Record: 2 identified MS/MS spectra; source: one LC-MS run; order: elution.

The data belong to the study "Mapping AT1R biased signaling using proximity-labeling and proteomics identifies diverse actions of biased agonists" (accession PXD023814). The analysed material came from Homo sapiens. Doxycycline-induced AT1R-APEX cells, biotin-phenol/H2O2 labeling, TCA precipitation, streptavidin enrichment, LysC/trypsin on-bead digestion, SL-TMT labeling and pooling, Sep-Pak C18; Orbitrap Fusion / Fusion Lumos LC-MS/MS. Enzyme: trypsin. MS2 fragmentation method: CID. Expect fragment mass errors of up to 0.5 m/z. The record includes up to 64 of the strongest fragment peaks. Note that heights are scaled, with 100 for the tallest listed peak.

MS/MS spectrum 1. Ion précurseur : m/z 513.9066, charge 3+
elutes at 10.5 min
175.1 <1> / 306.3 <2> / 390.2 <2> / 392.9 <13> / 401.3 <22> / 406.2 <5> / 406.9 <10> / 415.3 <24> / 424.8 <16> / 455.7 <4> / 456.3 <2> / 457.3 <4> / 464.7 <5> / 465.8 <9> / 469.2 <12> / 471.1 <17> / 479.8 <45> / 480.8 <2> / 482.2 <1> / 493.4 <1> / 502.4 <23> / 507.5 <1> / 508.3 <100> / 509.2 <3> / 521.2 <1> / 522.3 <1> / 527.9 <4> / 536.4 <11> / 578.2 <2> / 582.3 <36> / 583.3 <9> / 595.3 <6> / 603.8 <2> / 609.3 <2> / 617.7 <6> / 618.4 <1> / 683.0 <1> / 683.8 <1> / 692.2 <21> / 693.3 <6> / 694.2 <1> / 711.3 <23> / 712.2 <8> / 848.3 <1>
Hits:
- (tmt)-C(cam)MGNHELYMR	99%
Modifications: a TMT 6/10/11-plex tag on the N-terminus and carbamidomethylation on C1
Precursor mass error: -1.0 ppm
Assignments: b5-H2O^2 = 406.2; b5^2 = 415.3; y6^2 = 424.8; y3 = 469.2; b6-NH3^2 or b6-H2O^2 = 471.1; b6^2 = 479.8; prec-H2O^3 = 508.3; b7^2 = 536.4; b3 = 578.2; y4 = 582.3; y4 isotope = 583.3; b8^2 = 617.7; b4 = 692.2; y5 = 711.3; y5 isotope = 712.2; y6 = 848.3

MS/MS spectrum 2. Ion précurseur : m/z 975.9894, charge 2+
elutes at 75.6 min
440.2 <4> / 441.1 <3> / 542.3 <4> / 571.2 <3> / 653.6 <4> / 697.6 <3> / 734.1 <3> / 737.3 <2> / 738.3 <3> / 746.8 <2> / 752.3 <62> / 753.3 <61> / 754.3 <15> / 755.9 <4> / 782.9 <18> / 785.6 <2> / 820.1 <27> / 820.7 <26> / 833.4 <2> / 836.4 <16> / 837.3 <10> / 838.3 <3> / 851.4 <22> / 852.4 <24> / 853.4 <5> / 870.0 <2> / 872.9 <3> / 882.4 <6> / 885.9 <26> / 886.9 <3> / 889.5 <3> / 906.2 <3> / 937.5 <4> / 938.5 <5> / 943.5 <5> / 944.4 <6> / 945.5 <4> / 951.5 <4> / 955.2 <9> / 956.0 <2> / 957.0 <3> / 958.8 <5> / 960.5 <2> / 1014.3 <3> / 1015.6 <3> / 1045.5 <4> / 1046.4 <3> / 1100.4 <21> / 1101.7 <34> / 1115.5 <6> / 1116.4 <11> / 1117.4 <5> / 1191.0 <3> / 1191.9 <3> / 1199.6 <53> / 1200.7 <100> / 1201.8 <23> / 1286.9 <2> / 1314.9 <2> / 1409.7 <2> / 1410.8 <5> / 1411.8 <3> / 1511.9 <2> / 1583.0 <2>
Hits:
- (tmt)-DGTYAVTYVPLTAGMY	90%
Modifications: a TMT 6/10/11-plex tag on the N-terminus
Precursor mass error: -0.3 ppm
Assignments: y4 = 441.1; y5 = 542.3; b5 = 737.3; y7 = 752.3; y8-H2O = 833.4; b6 = 836.4; b6 isotope = 837.3; y8 = 851.4; b7 = 937.5; b8 = 1100.4; y10 = 1115.5; b9 = 1199.6; b11 = 1409.7